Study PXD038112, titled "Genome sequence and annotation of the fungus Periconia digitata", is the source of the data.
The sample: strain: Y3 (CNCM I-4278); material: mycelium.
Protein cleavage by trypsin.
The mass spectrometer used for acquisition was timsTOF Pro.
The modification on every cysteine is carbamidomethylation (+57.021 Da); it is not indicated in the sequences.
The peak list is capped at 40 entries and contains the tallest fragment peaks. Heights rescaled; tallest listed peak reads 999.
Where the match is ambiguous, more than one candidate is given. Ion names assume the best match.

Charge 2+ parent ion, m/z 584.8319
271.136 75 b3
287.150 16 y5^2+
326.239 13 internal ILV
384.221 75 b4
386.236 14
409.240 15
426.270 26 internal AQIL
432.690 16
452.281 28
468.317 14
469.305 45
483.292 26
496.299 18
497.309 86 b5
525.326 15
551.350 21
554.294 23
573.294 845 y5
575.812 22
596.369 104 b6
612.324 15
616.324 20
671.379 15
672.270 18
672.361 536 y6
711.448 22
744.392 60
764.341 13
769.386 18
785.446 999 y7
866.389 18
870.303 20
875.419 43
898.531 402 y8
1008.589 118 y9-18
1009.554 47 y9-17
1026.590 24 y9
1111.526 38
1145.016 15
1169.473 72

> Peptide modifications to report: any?
Nope.

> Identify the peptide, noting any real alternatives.
AAQILVPTAER (confident)